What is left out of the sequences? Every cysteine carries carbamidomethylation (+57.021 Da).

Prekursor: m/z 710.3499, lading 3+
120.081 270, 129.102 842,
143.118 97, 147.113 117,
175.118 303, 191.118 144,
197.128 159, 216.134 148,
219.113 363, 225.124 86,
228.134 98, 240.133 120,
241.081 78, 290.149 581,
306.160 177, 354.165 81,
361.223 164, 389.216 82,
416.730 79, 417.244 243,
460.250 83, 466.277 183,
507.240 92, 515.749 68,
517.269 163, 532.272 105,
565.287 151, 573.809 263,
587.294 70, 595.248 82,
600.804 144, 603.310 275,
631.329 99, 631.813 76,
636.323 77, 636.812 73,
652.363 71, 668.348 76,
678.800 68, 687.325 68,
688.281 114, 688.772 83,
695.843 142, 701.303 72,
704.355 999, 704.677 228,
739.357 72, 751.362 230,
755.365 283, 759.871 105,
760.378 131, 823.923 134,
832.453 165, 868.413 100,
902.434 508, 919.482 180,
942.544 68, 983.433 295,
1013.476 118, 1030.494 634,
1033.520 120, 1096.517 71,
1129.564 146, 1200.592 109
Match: [-17.0265]-QLEEKQEDLNSKTADIER, probability 0.99
Mods: cyclisation to pyroglutamate on the N-terminus
Chemical formula: C88H145N25O36
Monoisotopic mass: 2128.0284 Da
Mass error: -0.3 ppm
Matched intensity: 51%
Backbone bonds with an ion: 15 of 17
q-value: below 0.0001
Source protein: B30.2/SPRY domain-containing protein (si:ch211-14a17.10, A0A8P4GA14)
Residues: 509-526
Protein's organism: Dicentrarchus labrax
Neutral mass: 2128.028 Da
Order not shown by the fragments: Q1-L2, I16-E17
Annotated peaks: y1 175.12; y3 417.24; y4 532.27; y5 603.31; y6 704.36; y7 832.45; y7++ 416.73; y8 919.48; y8++ 460.25; y9 1033.52; y9++ 517.27; y10++ 573.81; y11++ 631.33; y12++ 695.84; y13++ 759.87; y14++ 823.92; b2 225.12; b3 354.17; b5++ 306.16; b6 739.36; b7 868.41; b8 983.43; b9 1096.52; y6-NH3 687.33; y10-NH3 1129.56; y10-NH3++ 565.29; y13-NH3++ 751.36; b13-NH3++ 755.37; a2 197.13; prec-NH3+++ 704.68; SK internal 216.13; LN internal 228.13; y13++ 13C 760.38

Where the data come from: Source species: Dicentrarchus labrax. Conditions of this sample: material: blood serum. Proteins were digested with trypsin. Instrument for these spectra: Orbitrap Exploris 480.